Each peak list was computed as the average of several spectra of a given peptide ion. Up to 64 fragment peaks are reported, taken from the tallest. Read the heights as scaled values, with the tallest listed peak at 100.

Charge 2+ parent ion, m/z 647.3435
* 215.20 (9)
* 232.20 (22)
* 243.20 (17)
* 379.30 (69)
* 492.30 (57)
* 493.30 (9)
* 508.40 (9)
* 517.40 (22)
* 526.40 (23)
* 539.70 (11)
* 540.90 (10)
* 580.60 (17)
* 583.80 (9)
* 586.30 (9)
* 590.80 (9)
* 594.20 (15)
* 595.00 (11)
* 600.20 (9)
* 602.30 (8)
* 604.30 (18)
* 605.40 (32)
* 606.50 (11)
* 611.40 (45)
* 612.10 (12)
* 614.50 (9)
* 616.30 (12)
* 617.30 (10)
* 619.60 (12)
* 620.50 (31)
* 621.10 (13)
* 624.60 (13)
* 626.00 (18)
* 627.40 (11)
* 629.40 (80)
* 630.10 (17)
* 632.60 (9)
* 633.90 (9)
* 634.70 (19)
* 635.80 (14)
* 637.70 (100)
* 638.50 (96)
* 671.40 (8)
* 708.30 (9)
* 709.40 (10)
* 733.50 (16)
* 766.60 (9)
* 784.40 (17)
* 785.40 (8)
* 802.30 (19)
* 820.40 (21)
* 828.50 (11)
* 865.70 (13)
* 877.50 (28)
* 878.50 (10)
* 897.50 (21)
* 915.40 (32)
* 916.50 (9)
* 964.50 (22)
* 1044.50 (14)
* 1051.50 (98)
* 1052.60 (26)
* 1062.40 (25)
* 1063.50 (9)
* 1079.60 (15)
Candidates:
* LESSGSQILFGR (confident)
PTMs: none
Chemical formula: C56H92N16O19
Bonds covered: 10 of 11
Source protein: Eukaryotic translation initiation factor 5B (SPAC56F8.03, Q10251)
Location: 1021-1032
Taxon: Schizosaccharomyces pombe
Peak labels:
m/z 215.20: a2
m/z 232.20: y2
m/z 243.20: b2
m/z 379.30: y3
m/z 492.30: y4
m/z 493.30: y4 M+1
m/z 526.40: y10 2+
m/z 590.80: y11 2+
m/z 605.40: y5
m/z 606.50: y5 M+1
m/z 733.50: y6
m/z 784.40: b8-H2O
m/z 785.40: b8-H2O M+1
m/z 802.30: b8
m/z 820.40: y7
m/z 877.50: y8
m/z 878.50: y8 M+1
m/z 897.50: b9-H2O
m/z 915.40: b9
m/z 916.50: b9 M+1
m/z 964.50: y9
m/z 1044.50: b10-H2O
m/z 1051.50: y10
m/z 1052.60: y10 M+1

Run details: The biological material was derived from Schizosaccharomyces pombe. The fragments were produced by CID. Fragment tolerance: 0.5 m/z.